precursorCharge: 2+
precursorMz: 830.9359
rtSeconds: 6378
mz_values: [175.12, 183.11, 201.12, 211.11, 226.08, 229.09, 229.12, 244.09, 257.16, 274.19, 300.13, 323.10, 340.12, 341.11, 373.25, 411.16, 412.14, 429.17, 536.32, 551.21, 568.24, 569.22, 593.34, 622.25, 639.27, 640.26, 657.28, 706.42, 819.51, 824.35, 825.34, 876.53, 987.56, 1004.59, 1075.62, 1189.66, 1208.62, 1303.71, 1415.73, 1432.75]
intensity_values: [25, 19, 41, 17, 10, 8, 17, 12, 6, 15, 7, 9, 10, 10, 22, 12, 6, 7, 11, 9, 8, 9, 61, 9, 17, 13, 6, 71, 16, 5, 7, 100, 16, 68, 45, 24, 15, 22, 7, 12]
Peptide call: EVENNAQGILGYVVR 99%
Chemical formula: C72H117N21O24
Calculated mass: 1659.8580 Da
Precursor error: -0.5 ppm
Explained intensity: 88%
Bond coverage: 13 of 14
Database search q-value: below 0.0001
From protein: Malate synthase G (glcB, Q5LPK9)
Precursor neutral mass: 1659.857 Da
Order not fixed by the main ion series: E1-V2
Fragment matches: 175.12 [y1], 201.12 [a2], 211.11 [b2-H2O], 226.08 [EN-H2O internal], 229.09 [NN internal], 229.12 [b2], 244.09 [EN internal], 257.16 [y2-NH3], 274.19 [y2], 300.13 [NNA internal], 373.25 [y3], 429.17 [ENNA internal], 536.32 [y4], 568.24 [b5-H2O], 569.22 [b5-NH3], 593.34 [y5], 639.27 [b6-H2O], 640.26 [b6-NH3], 657.28 [b6], 706.42 [y6], 819.51 [y7], 824.35 [b8-H2O], 825.34 [b8-NH3], 876.53 [y8], 987.56 [y9-NH3], 1004.59 [y9], 1075.62 [y10], 1189.66 [y11], 1303.71 [y12], 1415.73 [y13-NH3], 1432.75 [y13]

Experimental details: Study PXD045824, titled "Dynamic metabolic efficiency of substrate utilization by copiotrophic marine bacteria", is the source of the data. Species listed for the study: Alteromonas macleodii and Ruegeria pomeroyi DSS-3. Digest: trypsin. These spectra were measured on Orbitrap Fusion.